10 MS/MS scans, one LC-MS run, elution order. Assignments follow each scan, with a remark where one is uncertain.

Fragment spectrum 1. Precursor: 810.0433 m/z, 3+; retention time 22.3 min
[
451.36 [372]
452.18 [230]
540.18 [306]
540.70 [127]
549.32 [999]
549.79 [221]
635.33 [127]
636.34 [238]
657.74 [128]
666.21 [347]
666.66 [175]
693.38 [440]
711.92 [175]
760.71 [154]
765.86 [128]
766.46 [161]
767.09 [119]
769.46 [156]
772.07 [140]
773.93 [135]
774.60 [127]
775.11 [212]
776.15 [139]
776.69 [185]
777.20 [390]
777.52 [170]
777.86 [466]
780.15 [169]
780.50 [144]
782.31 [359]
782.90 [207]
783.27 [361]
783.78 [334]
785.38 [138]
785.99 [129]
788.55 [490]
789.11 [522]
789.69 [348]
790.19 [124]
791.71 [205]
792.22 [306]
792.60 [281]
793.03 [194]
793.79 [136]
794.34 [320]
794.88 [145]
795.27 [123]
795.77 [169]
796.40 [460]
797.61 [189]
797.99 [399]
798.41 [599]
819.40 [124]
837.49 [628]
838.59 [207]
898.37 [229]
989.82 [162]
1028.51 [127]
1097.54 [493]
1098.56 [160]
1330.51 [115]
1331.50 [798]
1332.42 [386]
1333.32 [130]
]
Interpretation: none found

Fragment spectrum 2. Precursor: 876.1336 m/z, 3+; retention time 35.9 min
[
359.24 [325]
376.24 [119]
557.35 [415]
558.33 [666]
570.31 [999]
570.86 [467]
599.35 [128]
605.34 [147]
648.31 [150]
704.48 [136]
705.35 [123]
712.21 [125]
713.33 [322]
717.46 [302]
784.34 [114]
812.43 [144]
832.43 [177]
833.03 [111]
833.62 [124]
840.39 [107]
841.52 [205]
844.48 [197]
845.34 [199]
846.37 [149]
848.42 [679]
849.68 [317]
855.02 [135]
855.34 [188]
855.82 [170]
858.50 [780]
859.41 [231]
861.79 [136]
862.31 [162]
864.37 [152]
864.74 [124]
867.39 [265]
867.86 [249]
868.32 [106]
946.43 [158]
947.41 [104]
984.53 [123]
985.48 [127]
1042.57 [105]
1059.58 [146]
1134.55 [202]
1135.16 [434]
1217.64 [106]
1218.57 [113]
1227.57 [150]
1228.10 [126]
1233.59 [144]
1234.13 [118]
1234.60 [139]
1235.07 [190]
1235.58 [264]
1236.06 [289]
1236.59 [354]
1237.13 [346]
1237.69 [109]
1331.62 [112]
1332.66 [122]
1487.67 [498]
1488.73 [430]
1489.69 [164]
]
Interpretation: (tmtpro)-K(tmtpro)GTEN(deam)GVNGTLTSNVADSPR [very likely, 85%]
Peak assignments: y(3) at 359.24, y(8) at 845.34, y(9) at 946.43, y(10) at 1059.58, y(12) at 1217.64, y(13) at 1331.62, y(15) at 1487.67, b(5)^2 at 570.31, b(7)^2 at 648.31, b(10)^2 at 784.34, b(17)^2 at 1134.55, a(3) at 867.39, y(9) isotope at 947.41, y(15) isotope at 1488.73

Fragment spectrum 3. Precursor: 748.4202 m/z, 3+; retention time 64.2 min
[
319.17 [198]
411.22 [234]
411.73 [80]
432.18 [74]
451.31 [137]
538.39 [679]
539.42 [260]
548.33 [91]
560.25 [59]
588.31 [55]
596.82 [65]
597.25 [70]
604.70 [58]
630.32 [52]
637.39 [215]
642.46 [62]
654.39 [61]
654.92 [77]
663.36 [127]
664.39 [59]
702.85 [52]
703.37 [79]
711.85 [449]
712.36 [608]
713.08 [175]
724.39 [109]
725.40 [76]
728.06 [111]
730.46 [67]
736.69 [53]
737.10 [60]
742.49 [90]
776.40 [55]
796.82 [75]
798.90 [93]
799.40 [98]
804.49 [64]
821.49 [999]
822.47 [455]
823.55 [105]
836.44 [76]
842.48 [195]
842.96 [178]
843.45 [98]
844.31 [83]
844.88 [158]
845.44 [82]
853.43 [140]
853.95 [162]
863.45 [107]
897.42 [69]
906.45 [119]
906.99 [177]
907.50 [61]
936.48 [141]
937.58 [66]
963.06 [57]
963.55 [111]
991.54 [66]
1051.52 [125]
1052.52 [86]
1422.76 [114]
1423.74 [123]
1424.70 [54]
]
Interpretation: NGFIQSLK(tmtpro)DDPSVSK(tmtpro) [near certain, 99%]
Peak assignments: y(1) at 451.31, y(2) at 538.39, y(3) at 637.39, y(4) at 724.39, y(5) at 821.49, y(5)^2 at 411.22, y(6) at 936.48, y(7) at 1051.52, y(9)^2 at 799.40, y(10)^2 at 842.48, y(11)^2 at 906.99, y(11)^3 at 604.70, y(12)^2 at 963.55, y(12)^3 at 642.46, b(3) at 319.17, b(4) at 432.18, b(5) at 560.25, b(8)^2 at 596.82, b(9)^2 at 654.39, b(10) at 1422.76, b(10)^2 at 712.36, b(13)^2 at 853.95, b(6)-NH3 at 630.32, b(10)-H2O^2 at 702.85, b(13)-NH3^2 or b(13)-H2O^2 at 844.88, y(2) isotope at 539.42, y(5) isotope at 822.47, y(6) isotope at 937.58, y(7) isotope at 1052.52, b(10) isotope at 1423.74

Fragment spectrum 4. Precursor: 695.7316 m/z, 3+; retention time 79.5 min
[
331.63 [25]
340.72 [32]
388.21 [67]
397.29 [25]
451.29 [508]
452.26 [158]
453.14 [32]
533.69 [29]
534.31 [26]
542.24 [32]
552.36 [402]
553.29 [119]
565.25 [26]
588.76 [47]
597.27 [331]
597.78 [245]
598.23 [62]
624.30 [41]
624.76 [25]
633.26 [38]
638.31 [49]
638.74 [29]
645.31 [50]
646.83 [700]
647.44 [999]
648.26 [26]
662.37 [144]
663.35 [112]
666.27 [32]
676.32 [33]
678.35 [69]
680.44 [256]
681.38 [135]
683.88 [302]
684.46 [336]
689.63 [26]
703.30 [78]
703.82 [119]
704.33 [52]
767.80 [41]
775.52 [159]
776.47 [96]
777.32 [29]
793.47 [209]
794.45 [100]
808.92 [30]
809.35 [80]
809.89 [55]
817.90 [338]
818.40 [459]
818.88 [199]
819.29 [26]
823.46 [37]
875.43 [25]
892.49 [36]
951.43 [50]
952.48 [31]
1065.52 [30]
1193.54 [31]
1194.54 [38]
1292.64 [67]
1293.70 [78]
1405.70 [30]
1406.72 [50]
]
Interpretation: (tmtpro)-FLEQ(deam)QNQVLQTK(tmtpro) [likely, 80%] or (tmtpro)-FLEQQ(deam)NQVLQTK(tmtpro) [long shot, 10%]
Same sequence; the site is what is uncertain.
Peak assignments (top candidate): y(1) at 451.29, y(2) at 552.36, y(3) at 680.44, y(3)^2 at 340.72, y(4) at 793.47, y(4)^2 at 397.29, y(5) at 892.49, b(2) at 565.25, b(4) at 823.46, b(5) at 951.43, b(6) at 1065.52, b(7) at 1193.54, b(7)^2 at 597.27, b(8) at 1292.64, b(8)^2 at 646.83, b(9) at 1405.70, b(9)^2 at 703.82, b(11)^2 at 818.40, y(2)-H2O at 534.31, y(3)-H2O at 662.37, y(4)-H2O at 775.52, b(3)-H2O at 676.32, y(2) isotope at 553.29, y(3) isotope at 681.38, y(4) isotope at 794.45, b(5) isotope at 952.48

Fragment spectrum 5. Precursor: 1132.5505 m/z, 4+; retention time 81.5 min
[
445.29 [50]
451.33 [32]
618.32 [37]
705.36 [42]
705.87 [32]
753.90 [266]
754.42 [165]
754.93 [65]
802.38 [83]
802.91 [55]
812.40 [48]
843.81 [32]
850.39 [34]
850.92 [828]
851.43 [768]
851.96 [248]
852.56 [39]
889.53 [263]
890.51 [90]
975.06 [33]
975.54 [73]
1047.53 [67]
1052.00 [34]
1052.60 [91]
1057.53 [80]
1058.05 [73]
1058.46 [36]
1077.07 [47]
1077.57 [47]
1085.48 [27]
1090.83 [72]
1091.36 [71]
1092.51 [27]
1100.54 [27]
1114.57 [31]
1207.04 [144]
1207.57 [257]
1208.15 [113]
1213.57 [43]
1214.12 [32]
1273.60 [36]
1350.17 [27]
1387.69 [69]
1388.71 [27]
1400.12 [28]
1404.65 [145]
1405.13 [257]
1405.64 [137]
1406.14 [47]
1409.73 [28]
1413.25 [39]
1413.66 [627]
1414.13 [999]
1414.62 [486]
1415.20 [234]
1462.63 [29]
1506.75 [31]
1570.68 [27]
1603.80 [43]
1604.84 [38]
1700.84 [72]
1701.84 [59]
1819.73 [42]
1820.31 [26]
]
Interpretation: (tmtpro)-AAEAAASAYYNPGNPHNVYM(ox)PTSQPPPPPYYPPEDK(tmtpro) via the M+1 peak [likely, 65%] or (tmtpro)-AAEAAASAYYNPGNPHN(deam)VYM(ox)PTSQPPPPPYYPPEDK(tmtpro) [long shot, 5%] or (tmtpro)-AAEAAASAYYNPGN(deam)PHNVYM(ox)PTSQPPPPPYYPPEDK(tmtpro) [long shot, 5%] or (tmtpro)-AAEAAASAYYN(deam)PGNPHNVYM(ox)PTSQPPPPPYYPPEDK(tmtpro) [long shot, 5%]
Peak assignments (top candidate): y(1) at 451.33, y(5) at 889.53, y(5)^2 at 445.29, y(6) at 1052.60, y(9) at 1409.73, y(9)^2 at 705.36, y(10) at 1506.75, y(10)^2 at 753.90, y(11) at 1603.80, y(11)^2 at 802.38, y(12) at 1700.84, y(12)^2 at 850.92, y(16)^2 at 1057.53, b(10) at 1273.60, b(18)^2 at 1052.00, b(20)^2 at 1207.04, b(24)^2 at 1414.13, b(31)^2 at 1819.73, b(24)-H2O^2 at 1404.65, y(5) isotope at 890.51, y(11) isotope at 1604.84, y(12) isotope at 1701.84

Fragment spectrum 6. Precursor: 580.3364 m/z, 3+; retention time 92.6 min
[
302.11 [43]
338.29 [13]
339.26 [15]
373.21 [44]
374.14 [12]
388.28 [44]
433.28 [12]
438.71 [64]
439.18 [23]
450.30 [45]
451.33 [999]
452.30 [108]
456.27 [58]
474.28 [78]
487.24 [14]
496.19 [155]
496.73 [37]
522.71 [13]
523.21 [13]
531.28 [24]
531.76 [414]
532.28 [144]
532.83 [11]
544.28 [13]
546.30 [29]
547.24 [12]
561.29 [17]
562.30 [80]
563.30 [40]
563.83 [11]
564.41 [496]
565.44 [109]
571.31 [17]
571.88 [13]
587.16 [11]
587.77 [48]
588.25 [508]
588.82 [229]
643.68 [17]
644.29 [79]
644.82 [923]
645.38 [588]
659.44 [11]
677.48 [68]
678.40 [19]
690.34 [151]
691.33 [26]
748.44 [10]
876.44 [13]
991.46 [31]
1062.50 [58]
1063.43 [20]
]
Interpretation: (tmtpro)-PEM(ox)ANQALLK(tmtpro) [near certain, 99%]
Peak assignments: y(1) at 451.33, y(2) at 564.41, y(3) at 677.48, y(5)^2 at 438.71, b(2) at 531.28, b(6) at 991.46, b(6)^2 at 496.73, b(7) at 1062.50, b(8)^2 at 588.25, b(9)^2 at 644.82, y(2)-H2O at 546.30, b(7)^2 or y(7)^2 at 531.76, y(1) isotope at 452.30, y(2)-H2O isotope at 547.24, y(2) isotope at 565.44, b(7) isotope at 1063.43

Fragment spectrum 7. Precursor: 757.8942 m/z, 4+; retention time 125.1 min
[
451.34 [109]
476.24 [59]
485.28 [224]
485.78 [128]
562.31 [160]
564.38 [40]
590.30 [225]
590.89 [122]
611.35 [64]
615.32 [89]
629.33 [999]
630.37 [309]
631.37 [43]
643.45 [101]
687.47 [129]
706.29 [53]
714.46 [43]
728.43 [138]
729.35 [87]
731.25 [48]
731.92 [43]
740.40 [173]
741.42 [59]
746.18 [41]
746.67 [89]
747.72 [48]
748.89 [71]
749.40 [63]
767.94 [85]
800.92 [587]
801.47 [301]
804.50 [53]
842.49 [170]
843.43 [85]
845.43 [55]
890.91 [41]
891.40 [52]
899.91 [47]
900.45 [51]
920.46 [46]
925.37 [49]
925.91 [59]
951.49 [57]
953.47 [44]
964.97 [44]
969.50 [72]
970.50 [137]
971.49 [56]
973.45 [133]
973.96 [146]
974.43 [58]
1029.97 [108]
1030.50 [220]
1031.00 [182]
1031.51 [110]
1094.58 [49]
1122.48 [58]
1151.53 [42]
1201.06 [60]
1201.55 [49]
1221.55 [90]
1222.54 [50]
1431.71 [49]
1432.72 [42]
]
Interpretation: EK(tmtpro)PYFPIPEEYTFIQNVPLEDR [very likely, 90%]
Peak assignments: y(5) at 629.33, y(6) at 728.43, y(7) at 842.49, y(8) at 970.50, y(15)^2 at 925.37, y(17)^2 at 1031.00, b(2) at 562.31, b(5) at 969.50, b(5)^2 at 485.28, b(7)^2 at 590.30, b(10)^2 at 767.94, b(12)^2 at 899.91, b(13)^2 at 973.96, b(14)^2 at 1029.97, y(5)-H2O at 611.35, y(8)-NH3 at 953.47, b(4)-H2O at 804.50, b(5)-H2O at 951.49, b(12)-H2O^2 at 890.91, y(5) isotope at 630.37, y(7) isotope at 843.43, y(8) isotope at 971.49

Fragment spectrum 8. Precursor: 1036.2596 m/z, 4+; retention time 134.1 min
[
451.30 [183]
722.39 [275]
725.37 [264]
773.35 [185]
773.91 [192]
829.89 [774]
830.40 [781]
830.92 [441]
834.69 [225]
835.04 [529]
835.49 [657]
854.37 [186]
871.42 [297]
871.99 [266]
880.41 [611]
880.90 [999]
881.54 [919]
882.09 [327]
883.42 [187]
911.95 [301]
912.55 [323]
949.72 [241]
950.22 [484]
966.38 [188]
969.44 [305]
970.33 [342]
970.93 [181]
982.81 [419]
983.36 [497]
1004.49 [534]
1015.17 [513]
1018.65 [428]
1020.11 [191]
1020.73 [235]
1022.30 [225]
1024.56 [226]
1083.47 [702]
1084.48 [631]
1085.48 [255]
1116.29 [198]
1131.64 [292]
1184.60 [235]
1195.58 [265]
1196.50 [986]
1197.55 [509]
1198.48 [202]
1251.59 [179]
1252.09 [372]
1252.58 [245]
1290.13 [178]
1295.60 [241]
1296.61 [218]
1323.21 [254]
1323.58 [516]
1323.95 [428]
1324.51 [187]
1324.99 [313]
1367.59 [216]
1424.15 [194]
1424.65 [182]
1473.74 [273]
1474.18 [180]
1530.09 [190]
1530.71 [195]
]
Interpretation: (tmtpro)-LAQ(deam)EPC(cam)YHEIITPEQFQLC(cam)ALVINDEC(cam)YQVR [toss-up, 40%] or (tmtpro)-LAQEPC(cam)YHEIITPEQFQLC(cam)ALVINDEC(cam)YQVR via the M+1 peak [long shot, 25%] or (tmtpro)-LAQEPC(cam)YHEIITPEQ(deam)FQLC(cam)ALVINDEC(cam)YQVR [long shot, 10%] or (tmtpro)-LAQEPC(cam)YHEIITPEQFQ(deam)LC(cam)ALVINDEC(cam)YQVR [long shot, 10%]
The extra dalton could be deamidation or an isotope peak.
Peak assignments (top candidate): y(5) at 725.37, y(6) at 854.37, y(7) at 969.44, y(8) at 1083.47, y(9) at 1196.50, y(10) at 1295.60, b(6) at 1004.49, b(10)^2 at 773.91, b(11)^2 at 830.40, b(12)^2 at 880.90, b(16)^2 at 1131.64, b(17)^2 at 1195.58, b(18)^2 at 1252.09, b(20)^2 at 1367.59, b(21)^2 at 1424.15, b(22)^2 at 1473.74, b(23)^2 at 1530.71, b(19)-H2O^2 at 1323.21, y(9) isotope at 1197.55, y(10) isotope at 1296.61

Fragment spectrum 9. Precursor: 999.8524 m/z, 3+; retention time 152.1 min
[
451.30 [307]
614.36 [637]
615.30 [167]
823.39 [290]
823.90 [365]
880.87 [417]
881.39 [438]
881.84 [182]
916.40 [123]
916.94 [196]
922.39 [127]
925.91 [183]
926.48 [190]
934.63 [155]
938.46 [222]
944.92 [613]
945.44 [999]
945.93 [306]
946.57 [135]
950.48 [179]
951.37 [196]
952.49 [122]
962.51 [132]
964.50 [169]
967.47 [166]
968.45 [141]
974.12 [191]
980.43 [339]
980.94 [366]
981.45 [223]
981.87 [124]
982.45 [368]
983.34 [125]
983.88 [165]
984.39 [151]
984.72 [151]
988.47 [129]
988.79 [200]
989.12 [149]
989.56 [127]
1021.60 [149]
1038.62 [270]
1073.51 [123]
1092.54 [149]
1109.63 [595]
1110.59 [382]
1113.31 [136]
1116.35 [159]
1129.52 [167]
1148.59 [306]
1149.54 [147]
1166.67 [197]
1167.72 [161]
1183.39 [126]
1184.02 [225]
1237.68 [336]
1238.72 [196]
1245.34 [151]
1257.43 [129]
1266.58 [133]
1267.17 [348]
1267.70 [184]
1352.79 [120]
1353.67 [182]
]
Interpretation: NNSVVQVLLAAGADPNLGDDFSSVYK(tmtpro) [very likely, 90%]
Peak assignments: y(1) at 451.30, y(2) at 614.36, y(12)^2 at 823.39, y(13)^2 at 881.39, y(14)^2 at 916.94, y(15)^2 at 945.44, y(16)^2 at 980.94, b(9) at 967.47, b(10) at 1038.62, b(11) at 1109.63, b(12) at 1166.67, b(13) at 1237.68, b(14) at 1352.79, b(20)^2 at 982.45, b(9)-NH3 at 950.48, b(10)-NH3 at 1021.60, b(12)-H2O at 1148.59, y(2) isotope at 615.30, b(11) isotope at 1110.59, b(12) isotope at 1167.72, b(13) isotope at 1238.72

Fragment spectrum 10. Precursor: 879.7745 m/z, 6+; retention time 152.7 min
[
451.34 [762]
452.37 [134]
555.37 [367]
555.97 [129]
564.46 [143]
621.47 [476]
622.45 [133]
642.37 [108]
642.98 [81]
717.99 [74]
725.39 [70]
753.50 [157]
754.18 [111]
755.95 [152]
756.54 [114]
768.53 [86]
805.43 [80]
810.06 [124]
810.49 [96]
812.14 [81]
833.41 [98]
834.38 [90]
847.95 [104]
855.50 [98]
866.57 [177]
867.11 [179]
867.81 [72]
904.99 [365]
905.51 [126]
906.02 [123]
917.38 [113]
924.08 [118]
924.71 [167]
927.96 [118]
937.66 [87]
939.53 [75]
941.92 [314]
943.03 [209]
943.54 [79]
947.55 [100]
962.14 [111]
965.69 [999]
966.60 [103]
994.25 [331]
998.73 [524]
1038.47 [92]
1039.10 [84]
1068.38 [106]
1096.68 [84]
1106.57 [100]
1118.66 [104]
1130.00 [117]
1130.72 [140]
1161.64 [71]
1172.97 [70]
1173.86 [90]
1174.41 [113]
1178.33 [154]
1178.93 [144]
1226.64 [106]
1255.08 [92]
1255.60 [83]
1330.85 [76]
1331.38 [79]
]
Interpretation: (tmtpro)-TASIK(tmtpro)PEVALLDTQDMENM(ox)SDDDGWEFVNLGDQQSFGIK(tmtpro) via the M+1 peak [likely, 65%] or (tmtpro)-TASIK(tmtpro)PEVALLDTQDM(ox)ENMSDDDGWEFVNLGDQQSFGIK(tmtpro) via the M+1 peak [long shot, 25%]
Same sequence; the site is what is uncertain.
Peak assignments (top candidate): y(1) at 451.34, y(3) at 621.47, y(4) at 768.53, y(5) at 855.50, y(8) at 1226.64, y(9)^2 at 642.37, y(11)^2 at 755.95, y(14)^2 at 943.54, b(5)^2 at 555.37, b(8)^2 at 717.99, b(9)^2 at 753.50, b(10)^2 at 810.06, b(11)^2 at 866.57, b(12)^2 at 924.08, b(16)^2 at 1161.64, y(2) or b(3) at 564.46, y(6)-H2O or b(13)-H2O^2 at 965.69, y(1) isotope at 452.37, y(3) isotope at 622.45

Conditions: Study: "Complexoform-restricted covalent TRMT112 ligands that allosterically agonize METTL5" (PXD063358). The origin of the sample is Homo sapiens. Recorded for this sample: strain: Ramos; material: cells; extract: streptavidin enrichment of probe-labelled proteins (protein-directed ABPP); method: TMT multiplex, MS3, Orbitrap; multiplexed conditions: DMSO or competitors FWG-1A, FWG-1B, FWG-2A, FWG-2B (50 µM, 3 h) followed by alkyne probes FWG-3A, FWG-3B, FWG-4A, FWG-4B (10 µM, 1 h); fraction: 07. Protease used: trypsin. Tandem mass spectra were obtained by CID. Expect fragment mass errors of up to 0.5 m/z.